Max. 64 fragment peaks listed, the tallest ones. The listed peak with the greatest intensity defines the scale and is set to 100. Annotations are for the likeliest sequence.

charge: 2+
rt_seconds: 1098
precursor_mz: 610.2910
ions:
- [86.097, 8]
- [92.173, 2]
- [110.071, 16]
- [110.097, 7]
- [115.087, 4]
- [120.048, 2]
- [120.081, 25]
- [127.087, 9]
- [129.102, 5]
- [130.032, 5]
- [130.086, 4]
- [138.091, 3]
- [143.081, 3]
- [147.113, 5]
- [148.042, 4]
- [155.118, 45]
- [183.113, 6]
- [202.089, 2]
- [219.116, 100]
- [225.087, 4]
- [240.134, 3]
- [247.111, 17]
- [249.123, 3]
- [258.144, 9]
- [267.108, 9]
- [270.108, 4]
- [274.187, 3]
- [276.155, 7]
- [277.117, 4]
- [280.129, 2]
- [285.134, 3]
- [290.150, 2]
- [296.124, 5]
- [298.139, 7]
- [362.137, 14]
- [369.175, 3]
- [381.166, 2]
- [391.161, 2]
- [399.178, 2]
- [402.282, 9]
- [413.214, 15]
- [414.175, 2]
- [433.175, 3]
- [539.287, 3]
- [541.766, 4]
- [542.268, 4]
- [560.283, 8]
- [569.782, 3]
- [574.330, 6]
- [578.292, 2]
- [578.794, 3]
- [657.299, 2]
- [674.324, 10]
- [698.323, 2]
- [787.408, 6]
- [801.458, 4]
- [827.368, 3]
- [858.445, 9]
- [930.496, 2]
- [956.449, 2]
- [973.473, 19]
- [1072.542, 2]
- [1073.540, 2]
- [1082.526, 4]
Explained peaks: 219.116: a2, 120.081: imm. F, 973.473: y8, 247.111: b2, 110.071: imm. H, 413.214: y3, 362.137: b3, 674.324: y5, 858.445: y7, 267.108: internal-HE, 258.144: y2-H2O, 86.097: imm. L/I, 560.283: y4, 298.139: b3-CH4SO, 276.155: y2, 787.408: y6, 183.113: b2-CH4SO, 147.113: y1, 129.102: y1-H2O, 130.086: y1-NH3, 542.268: y4-H2O, 285.134: internal-FH, 369.175: b4-CH4SO, 433.175: b4, 399.178: internal-NFH, 414.175: internal-FHE, 120.048: a1, 578.292: precursor-CH4SO^2+, 1073.540: y9 13C, 657.299: y5-NH3, 1072.542: y9, 956.449: y8-NH3
Proposed sequence: M[+15.9949]VDALNFHEK
Chance of being right: 99%
Modified residues: oxidation on M1; Theoretical neutral mass: 1218.5703 Da; Explained intensity: 67%; Bonds covered: 9 of 9; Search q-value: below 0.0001; Protein match: Thioredoxin peroxidase (VSAL_I2441, B6EK71); Organism: Aliivibrio salmonicida; Neutral mass: 1218.567 Da; Stretches of unproven order: none

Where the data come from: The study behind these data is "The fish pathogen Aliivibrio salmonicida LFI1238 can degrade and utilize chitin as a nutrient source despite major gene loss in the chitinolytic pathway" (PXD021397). The sample material stems from Aliivibrio salmonicida LFI1238. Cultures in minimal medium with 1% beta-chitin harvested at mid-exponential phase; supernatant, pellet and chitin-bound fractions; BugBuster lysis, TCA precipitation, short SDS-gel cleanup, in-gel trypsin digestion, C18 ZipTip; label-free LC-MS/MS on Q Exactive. Recorded for this sample: strain: LFI1238; medium: minimal medium with 1% beta-chitin as sole carbon source; time: mid-exponential phase. enzyme=trypsin. Instrument used: Q Exactive. Fragmentation used: HCD.